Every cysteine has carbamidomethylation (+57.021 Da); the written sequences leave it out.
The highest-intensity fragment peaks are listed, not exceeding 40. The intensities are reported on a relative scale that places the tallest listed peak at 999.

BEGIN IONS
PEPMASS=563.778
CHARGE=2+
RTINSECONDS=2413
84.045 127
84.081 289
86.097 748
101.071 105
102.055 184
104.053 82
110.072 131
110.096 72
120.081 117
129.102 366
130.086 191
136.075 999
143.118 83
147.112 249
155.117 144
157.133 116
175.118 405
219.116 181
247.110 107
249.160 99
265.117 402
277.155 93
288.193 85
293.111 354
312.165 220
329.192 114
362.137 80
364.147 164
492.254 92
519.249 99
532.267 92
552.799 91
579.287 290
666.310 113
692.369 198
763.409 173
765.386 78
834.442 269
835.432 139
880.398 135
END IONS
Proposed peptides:
1. YEAAISYPGR	firm
Elemental formula: C51H75N13O16
Calculated mass: 1125.5455 Da
Matched intensity: 59%
Cleavages seen: 7 of 9
Organism: Nitrospira moscoviensis
Measured neutral mass: 1125.541 Da
Explained peaks: 175.118 [y1] | 329.192 [y3] | 492.254 [y4] | 579.287 [y5] | 692.369 [y6] | 763.409 [y7] | 834.442 [y8] | 293.111 [b2] | 364.147 [b3] | 312.165 [y3-NH3] | 265.117 [a2] | 84.045 [imm(E-H2O)] | 86.097 [imm(L/I)] | 102.055 [imm(E)] | 136.075 [imm(Y)]

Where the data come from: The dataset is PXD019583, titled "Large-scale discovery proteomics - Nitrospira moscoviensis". The sample originates from Nitrospira moscoviensis. Deep discovery proteomics of the nitrite-oxidizing bacterium Nitrospira moscoviensis grown on nitrite in a membrane bioreactor, to confirm expression of a genome-scale metabolic model. A soluble/whole-cell protein digest was split into 8 high pH reversed-phase fractions, and a membrane protein fraction was digested with five protease schemes; each was injected in duplicate. The sample: run type: fraction series; strain: M-1; genome: NZ_CP011801.1; material: cells; medium: NOB mineral salts medium with nitrite; setting: membrane bioreactor, steady state; extract: soluble protein fraction, high pH reversed-phase fractionated; fraction: high pH fraction 3. The proteins underwent trypsin digestion. These spectra were measured on Q Exactive.